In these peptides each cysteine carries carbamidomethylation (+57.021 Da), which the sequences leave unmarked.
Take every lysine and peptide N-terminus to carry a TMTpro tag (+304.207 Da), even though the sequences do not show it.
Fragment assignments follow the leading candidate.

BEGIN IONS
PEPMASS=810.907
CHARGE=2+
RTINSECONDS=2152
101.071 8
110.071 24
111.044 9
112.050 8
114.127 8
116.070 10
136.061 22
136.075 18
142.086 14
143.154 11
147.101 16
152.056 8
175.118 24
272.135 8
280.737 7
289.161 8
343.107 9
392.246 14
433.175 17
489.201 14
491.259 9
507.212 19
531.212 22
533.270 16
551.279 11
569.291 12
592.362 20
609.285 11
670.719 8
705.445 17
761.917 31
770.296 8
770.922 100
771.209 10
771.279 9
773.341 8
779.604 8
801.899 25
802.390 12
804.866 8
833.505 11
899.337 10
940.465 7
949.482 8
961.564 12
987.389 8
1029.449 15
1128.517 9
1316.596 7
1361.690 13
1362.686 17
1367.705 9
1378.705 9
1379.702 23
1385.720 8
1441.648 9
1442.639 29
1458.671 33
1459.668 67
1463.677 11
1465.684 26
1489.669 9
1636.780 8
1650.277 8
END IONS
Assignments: {"175.118": "y1 +R", "289.161": "y2 +N", "1029.449": "y7", "1128.517": "y8 +V", "392.246": "b1 +S", "592.362": "b3 +TV", "705.445": "b4 +L", "833.505": "b5 +Q", "961.564": "b6 +Q", "272.135": "y2-NH3", "771.279": "y5-NH3", "899.337": "y6-NH3", "761.917": "parent-H3PO4 2+", "801.899": "parent-H2O 2+", "802.390": "parent-NH3 2+", "101.071": "Q immonium", "136.075": "Y immonium"}
Peptide: STVLQQQY(ph)NR, 0.99
Formula: C60[13C]7H111N18[15N]2O24P
Calculated monoisotopic mass: 1619.7993 Da
Matched intensity: 26%
Cleavages seen: 8 of 9
From protein: Talin-1 (TLN1, Q9Y490)
Protein's organism: Homo sapiens
Order not shown by the fragments: Q7-Y8

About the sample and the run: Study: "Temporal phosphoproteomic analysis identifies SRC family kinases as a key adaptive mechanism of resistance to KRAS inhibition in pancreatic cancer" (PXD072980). Sample organism: Homo sapiens. Conditions of this sample: material: pancreatic cancer cells. The peptides come from proteins digested with trypsin. Instrument = Orbitrap Exploris 480; fragmentation = HCD.